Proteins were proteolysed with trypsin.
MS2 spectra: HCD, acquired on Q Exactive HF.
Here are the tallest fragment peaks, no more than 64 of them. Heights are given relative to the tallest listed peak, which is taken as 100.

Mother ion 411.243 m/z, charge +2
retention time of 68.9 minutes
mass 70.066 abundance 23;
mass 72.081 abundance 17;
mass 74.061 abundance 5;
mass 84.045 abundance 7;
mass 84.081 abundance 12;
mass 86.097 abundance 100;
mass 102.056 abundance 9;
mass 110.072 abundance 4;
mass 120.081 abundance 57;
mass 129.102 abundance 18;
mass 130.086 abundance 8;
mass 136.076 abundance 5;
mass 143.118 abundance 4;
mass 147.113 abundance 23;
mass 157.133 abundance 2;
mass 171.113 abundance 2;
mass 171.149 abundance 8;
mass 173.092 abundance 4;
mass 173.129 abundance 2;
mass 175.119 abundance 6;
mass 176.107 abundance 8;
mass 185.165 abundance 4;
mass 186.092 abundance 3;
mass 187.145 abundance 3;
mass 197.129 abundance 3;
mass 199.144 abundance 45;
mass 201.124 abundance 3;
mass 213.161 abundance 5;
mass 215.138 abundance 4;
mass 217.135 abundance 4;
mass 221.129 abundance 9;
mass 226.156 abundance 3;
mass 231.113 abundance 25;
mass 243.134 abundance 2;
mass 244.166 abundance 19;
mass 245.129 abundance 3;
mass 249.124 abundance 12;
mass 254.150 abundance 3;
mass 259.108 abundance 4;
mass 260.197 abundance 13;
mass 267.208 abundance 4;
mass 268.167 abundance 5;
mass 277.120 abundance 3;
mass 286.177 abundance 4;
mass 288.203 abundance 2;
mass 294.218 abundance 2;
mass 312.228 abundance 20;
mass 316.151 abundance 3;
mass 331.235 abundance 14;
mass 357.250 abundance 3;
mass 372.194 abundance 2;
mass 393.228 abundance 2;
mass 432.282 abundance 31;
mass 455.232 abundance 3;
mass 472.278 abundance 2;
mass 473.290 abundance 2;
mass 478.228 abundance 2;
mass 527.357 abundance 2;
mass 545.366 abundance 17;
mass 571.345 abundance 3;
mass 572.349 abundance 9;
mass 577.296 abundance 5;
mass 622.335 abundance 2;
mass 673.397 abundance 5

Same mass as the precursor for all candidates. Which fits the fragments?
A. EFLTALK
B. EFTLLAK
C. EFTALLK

Select A (EFLTALK).

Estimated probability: 95%
Fragment assignments: 86.097: imm L/I, 120.081: imm F, 432.282: y4, 147.113: y1, 129.102: y1-H2O, 545.366: y5, 331.235: y3, 260.197: y2, 249.124: a2, 84.081: imm K-NH3, 102.056: a1, 130.086: y1-NH3, 84.045: imm E-H2O, 74.061: imm T, 268.167: internal LTA-H2O, 215.138: internal LT, 259.108: b2-H2O, 286.177: internal LTA, 173.092: internal TA, 187.145: internal LT-CO, 197.129: internal LT-H2O, 277.120: b2, 372.194: b3-H2O, 527.357: y5-H2O